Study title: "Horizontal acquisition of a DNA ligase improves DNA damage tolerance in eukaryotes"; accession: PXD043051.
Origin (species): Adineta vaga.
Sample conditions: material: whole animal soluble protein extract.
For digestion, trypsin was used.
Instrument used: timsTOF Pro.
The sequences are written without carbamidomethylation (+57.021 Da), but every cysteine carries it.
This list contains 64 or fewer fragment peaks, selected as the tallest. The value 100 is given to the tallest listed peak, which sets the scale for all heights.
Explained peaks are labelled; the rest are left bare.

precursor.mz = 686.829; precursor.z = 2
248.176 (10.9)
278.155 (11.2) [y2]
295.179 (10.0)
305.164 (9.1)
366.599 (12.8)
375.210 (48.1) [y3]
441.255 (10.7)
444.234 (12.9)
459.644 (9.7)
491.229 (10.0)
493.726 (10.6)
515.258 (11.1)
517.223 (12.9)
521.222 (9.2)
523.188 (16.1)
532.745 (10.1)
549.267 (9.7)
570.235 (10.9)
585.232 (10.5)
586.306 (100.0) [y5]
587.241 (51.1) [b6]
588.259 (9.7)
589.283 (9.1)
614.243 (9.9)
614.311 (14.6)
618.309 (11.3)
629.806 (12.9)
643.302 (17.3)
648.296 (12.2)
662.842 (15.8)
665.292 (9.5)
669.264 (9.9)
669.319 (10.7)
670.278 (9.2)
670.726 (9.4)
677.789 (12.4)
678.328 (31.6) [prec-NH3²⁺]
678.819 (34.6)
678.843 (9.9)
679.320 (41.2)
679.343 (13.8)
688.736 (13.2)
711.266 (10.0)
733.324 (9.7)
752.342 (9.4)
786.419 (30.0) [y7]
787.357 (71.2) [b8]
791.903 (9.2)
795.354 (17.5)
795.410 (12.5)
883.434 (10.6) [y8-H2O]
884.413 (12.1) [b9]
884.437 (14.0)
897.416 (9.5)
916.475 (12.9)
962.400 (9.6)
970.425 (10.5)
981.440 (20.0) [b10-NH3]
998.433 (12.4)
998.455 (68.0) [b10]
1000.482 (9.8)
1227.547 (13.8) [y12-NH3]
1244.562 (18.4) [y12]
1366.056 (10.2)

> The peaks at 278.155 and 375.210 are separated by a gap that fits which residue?
Difference 97.055, in line with proline (P) (residue mass 97.053).

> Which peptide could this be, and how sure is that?
- KGDGNDVTPNPMK, very high, 98%

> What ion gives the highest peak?
At m/z 586.306: y5, corresponding to the last 5 residues (PNPMK), charge 1+.

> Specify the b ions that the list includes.
b6, b8, b9 and b10.

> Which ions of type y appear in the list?
y2, y3, y5, y7 and y12.